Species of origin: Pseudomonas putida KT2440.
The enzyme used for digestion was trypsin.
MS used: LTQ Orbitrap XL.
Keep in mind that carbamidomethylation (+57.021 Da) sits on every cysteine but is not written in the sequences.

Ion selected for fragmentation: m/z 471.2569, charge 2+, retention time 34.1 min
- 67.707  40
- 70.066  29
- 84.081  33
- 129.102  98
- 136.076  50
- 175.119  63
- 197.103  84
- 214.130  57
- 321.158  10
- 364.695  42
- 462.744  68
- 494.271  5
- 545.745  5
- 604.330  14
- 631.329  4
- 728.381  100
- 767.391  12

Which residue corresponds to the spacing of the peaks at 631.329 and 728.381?
The difference is 97.052, which corresponds to proline (P), residue mass 97.053.

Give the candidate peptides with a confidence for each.
GRPHGVYR (prob. 99%)

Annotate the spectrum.
immonium P: 70.066
immonium Y: 136.076
y1: 175.119
b2-NH3: 197.103
b2: 214.130
y2-NH3: 321.158
y6++: 364.695
parent-NH3++: 462.744
y4: 494.271
b6: 604.330
y5: 631.329
y6: 728.381
b7: 767.391

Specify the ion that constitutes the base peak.
The peak at m/z 728.381 belongs to y6, i.e. the last 6 residues (PHGVYR), charge 1+.